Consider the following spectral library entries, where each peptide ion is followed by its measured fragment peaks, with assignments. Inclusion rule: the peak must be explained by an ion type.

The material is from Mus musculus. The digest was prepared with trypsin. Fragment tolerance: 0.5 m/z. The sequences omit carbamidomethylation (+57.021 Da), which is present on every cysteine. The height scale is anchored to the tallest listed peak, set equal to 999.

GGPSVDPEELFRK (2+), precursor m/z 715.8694
129.1 (248) <y1-18>
147.1 (96) <y1>
281.2 (185) <b4-18>
380.2 (137) <b5-18>
918.6 (999) <y7>
919.5 (544) <y7 iso1>
1033.6 (314) <y8>
1034.6 (185) <y8 iso1>
1132.6 (107) <y9>
1219.7 (114) <y10>
Est. probability: 99%

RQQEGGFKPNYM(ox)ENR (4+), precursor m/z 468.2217
175.1 (689) <y1>
285.2 (694) <b2>
289.1 (520) <y2>
385.3 (418) <a3>
413.2 (999) <b3>
418.3 (681) <y3>
542.2 (492) <b4>
939.5 (643) <y7>
Est. probability: 99%